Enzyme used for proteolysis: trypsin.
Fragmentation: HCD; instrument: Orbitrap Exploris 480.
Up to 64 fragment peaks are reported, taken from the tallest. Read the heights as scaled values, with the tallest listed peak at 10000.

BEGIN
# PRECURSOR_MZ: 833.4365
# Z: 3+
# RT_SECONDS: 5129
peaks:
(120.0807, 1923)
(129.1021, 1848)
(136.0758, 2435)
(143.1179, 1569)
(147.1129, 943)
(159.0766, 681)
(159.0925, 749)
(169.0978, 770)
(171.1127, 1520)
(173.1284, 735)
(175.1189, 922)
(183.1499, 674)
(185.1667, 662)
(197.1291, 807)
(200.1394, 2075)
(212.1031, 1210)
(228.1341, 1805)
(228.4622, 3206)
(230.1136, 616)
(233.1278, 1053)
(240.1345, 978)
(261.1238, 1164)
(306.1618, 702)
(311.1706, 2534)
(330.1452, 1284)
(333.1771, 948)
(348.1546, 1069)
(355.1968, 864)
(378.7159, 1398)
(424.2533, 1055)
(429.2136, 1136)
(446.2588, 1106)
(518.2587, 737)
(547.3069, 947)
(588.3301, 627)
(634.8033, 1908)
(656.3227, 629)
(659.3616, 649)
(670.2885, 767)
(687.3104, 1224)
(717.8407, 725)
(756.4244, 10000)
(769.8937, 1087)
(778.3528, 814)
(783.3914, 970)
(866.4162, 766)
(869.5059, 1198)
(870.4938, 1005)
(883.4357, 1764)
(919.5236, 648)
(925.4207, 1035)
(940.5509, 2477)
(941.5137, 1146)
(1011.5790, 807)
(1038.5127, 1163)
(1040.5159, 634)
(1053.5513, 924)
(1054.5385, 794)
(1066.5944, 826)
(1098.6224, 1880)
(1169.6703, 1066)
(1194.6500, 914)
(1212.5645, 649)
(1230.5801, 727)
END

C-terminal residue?
K, that is, lysine.

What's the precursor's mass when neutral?
It is 2497.288 Da, since (m/z − 1.00728) × 3 gives that value.

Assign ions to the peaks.
mz,ion
147.1129,y1 +K
333.1771,y3 +GE
446.2588,y4 +I
588.3301,y6 +AA
659.3616,y7 +A
756.4244,y8 +P
378.7159,y8 2+
869.5059,y9 +I
940.5509,y10 +A
1011.5790,y11 +A
1098.6224,y12 +S
1169.6703,y13 +A
171.1127,b2 +AV
687.3104,b6
883.4357,b8 +PV
1230.5801,b11 +PYS
129.1021,y1-H2O
670.2885,b6-NH3
866.4162,b8-NH3
1212.5645,b11-H2O
143.1179,a2
159.0766,int(AS)
169.0978,int(PA)
197.1291,int(PV)
212.1031,int(NP)
230.1136,int(ASA)
233.1278,int(PY-CO)
240.1345,int(PAA)
261.1238,int(PY)
311.1706,int(NPV)
330.1452,int(PYS-H2O)
348.1546,int(PYS)
424.2533,int(PAAAI)
518.2587,int(PYSVA)
136.0758,immonium Y
159.0925,immonium W

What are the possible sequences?
  AVESWNPVPYSVASAAIPAAAIGEK (99%)